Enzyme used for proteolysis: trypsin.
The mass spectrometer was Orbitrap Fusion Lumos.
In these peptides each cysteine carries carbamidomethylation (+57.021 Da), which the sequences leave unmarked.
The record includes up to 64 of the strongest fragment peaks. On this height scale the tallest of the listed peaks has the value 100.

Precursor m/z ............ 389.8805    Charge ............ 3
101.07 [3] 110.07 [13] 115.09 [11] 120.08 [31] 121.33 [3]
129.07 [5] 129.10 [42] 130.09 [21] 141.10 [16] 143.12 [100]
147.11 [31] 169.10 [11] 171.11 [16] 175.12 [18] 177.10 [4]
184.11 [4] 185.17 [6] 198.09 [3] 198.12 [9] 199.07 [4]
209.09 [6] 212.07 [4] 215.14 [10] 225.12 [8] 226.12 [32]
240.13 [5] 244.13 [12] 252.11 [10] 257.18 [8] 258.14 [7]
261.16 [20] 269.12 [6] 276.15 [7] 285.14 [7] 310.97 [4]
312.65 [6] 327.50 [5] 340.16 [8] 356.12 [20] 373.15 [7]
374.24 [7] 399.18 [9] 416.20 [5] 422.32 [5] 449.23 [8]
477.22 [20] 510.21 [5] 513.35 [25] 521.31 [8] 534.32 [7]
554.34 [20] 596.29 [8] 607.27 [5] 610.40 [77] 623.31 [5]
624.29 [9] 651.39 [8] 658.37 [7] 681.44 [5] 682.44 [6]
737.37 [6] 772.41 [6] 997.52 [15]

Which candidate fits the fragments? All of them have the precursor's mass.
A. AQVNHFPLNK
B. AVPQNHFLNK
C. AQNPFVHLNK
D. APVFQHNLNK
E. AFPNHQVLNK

Select B (AVPQNHFLNK). Matching b and y ions: 3 for A, 8 for B, 3 for C, 4 for D and 3 for E.

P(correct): 99%
Labelled peaks: 101.07 (Imm-Q) | 110.07 (Imm-H) | 120.08 (Imm-F) | 129.10 (y1-H2O) | 130.09 (y1-NH3) | 143.12 (a2) | 147.11 (y1) | 171.11 (b2) | 244.13 (y2-NH3) | 261.16 (y2) | 340.16 (int(PQN)) | 374.24 (y3) | 399.18 (int(NHF)) | 477.22 (int(PQNH)) | 521.31 (y4) | 624.29 (int(PQNHF)) | 658.37 (y5) | 772.41 (y6) | 997.52 (y8)